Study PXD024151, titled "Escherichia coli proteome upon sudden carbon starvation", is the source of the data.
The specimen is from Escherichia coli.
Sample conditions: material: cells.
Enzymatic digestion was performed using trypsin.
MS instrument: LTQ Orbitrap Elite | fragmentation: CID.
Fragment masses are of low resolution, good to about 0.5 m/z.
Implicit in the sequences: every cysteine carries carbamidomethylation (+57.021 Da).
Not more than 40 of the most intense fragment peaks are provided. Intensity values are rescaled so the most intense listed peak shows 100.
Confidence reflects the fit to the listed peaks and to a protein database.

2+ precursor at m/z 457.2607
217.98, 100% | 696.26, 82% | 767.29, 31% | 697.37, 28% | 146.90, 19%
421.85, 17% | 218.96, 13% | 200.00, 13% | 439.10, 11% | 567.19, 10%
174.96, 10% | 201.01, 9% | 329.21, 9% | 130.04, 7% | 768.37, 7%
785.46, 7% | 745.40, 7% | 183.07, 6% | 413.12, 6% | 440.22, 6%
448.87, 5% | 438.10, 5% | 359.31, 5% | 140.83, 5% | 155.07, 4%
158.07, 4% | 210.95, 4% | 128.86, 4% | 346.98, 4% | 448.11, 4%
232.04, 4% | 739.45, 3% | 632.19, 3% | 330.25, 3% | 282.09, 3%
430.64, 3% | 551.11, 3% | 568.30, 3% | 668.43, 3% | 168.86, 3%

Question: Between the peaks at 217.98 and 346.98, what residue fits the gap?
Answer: Here the gap is 129.00, a match for glutamate (E) with its residue mass of 129.04.

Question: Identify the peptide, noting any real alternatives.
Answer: APLREEAK
Reliability: 0.99

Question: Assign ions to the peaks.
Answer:
m/z 217.98: y2
m/z 696.26: b6
m/z 767.29: b7
m/z 697.37: b6 isotope
m/z 146.90: y1
m/z 421.85: y7^2+
m/z 200.00: y2-18
m/z 567.19: b5
m/z 329.21: y3-18
m/z 130.04: y1-17
m/z 768.37: b7 isotope
m/z 745.40: y6
m/z 438.10: b4
m/z 346.98: y3
m/z 448.11: precursor-18^2+
m/z 632.19: y5
m/z 282.09: b3
m/z 568.30: b5 isotope
m/z 168.86: b2

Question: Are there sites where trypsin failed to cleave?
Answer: 1 missed, following R4.

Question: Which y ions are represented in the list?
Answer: y1, y2, y3, y5, y6 and y7.

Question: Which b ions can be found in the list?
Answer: b2, b3, b4, b5, b6 and b7.

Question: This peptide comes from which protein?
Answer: Peptidyl-tRNA hydrolase (pth, P0A7D3), residues 37 to 44.